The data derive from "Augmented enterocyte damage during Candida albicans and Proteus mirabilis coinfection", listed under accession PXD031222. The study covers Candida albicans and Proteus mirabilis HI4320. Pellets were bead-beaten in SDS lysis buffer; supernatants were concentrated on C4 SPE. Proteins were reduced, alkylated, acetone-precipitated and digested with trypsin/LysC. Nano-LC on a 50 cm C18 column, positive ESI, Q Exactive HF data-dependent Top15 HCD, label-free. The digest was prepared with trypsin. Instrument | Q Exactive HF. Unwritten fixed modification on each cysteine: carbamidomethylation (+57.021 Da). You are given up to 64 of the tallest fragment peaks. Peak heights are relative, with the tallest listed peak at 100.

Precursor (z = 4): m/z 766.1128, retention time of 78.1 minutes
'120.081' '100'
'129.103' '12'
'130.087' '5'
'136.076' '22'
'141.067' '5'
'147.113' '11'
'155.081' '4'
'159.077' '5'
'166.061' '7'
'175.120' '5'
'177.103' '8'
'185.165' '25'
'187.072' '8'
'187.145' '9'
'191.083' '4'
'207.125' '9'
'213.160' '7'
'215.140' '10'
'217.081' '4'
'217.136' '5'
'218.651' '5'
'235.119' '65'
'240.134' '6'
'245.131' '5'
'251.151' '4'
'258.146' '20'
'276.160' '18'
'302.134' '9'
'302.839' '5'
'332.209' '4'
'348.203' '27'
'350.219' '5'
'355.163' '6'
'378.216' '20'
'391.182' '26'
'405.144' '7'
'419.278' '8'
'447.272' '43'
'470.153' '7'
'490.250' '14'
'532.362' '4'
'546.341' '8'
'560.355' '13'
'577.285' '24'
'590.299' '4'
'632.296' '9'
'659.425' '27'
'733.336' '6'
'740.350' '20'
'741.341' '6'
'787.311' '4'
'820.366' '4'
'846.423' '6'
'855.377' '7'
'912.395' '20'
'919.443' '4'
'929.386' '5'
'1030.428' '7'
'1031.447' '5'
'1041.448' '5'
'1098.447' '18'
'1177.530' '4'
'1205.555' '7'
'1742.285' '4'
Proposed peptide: VIPHLVPQEKEDSDTFQGEGDYSVDEK
Confidence in the match: 0.99
Chemical formula: C133H201N33O50 | Calculated mass: 3060.4200 Da | Error: +0.7 ppm | Cleavages seen: 14 of 26 | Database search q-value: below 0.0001 | Species: Proteus mirabilis | Precursor neutral mass: 3060.422 Da | Order not shown by the fragments: V1-I2, P3-H4, P7-Q17
Marked peaks:
'120.081' '100' imm(F)
'129.103' '12' y1-18
'130.087' '5' y1-17
'136.076' '22' imm(Y)
'141.067' '5' ?
'147.113' '11' y1
'155.081' '4' ?
'159.077' '5' int GE-28
'166.061' '7' ?
'175.120' '5' ?
'177.103' '8' ?
'185.165' '25' a2
'187.072' '8' int GE
'187.145' '9' ?
'191.083' '4' ?
'207.125' '9' int PH-28
'213.160' '7' b2
'215.140' '10' ?
'217.081' '4' int DT
'217.136' '5' ?
'218.651' '5' ?
'235.119' '65' int PH
'240.134' '6' ?
'245.131' '5' ?
'251.151' '4' int HL
'258.146' '20' y2-18
'276.160' '18' y2
'302.134' '9' int SVD
'302.839' '5' ?
'332.209' '4' ?
'348.203' '27' int IPH
'350.219' '5' int HLV
'355.163' '6' int PQE
'378.216' '20' ?
'391.182' '26' y3
'405.144' '7' ?
'419.278' '8' a4
'447.272' '43' b4
'470.153' '7' ?
'490.250' '14' y4
'532.362' '4' a5
'546.341' '8' ?
'560.355' '13' b5
'577.285' '24' y5
'590.299' '4' ?
'632.296' '9' ?
'659.425' '27' b6
'733.336' '6' ?
'740.350' '20' y6
'741.341' '6' ?
'787.311' '4' ?
'820.366' '4' ?
'846.423' '6' ?
'855.377' '7' y7
'912.395' '20' y8
'919.443' '4' ?
'929.386' '5' ?
'1030.428' '7' ?
'1031.447' '5' ?
'1041.448' '5' y9
'1098.447' '18' y10
'1177.530' '4' ?
'1205.555' '7' ?
'1742.285' '4' ?